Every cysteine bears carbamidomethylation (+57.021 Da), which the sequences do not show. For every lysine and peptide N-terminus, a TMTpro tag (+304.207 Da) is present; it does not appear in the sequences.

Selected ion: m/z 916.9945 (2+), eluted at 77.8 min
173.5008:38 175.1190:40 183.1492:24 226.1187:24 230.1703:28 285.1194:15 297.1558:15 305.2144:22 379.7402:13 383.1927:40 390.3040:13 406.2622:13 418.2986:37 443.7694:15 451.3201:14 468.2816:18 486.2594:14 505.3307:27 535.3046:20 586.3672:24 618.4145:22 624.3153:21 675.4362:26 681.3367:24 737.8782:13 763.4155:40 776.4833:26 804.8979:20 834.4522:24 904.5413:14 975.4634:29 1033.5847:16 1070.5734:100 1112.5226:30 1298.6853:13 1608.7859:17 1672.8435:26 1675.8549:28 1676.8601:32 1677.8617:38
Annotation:
175.1190,y1 +R
586.3672,y5
1070.5734,y9
1298.6853,y11 +LD
406.2622,b1 +T
535.3046,b2 +E
763.4155,b4 +LD
834.4522,b5 +A
486.2594,b6(2+) +H
624.3153,b8(2+) +FE
681.3367,b9(2+) +N
737.8782,b10(2+) +L
305.2144,tag ion
Sequence: TELDAHFENLLAR, probability 99%
Monoisotopic mass: 1831.9753 Da
Bond coverage: 9 of 12
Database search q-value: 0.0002
Taxon: Rattus norvegicus
Measured neutral mass: 1831.974 Da

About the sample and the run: Derived from Rattus norvegicus. The sample: material: whole brain. Digestion: trypsin. The measurements used Orbitrap Fusion as the mass spectrometer and HCD for fragmentation.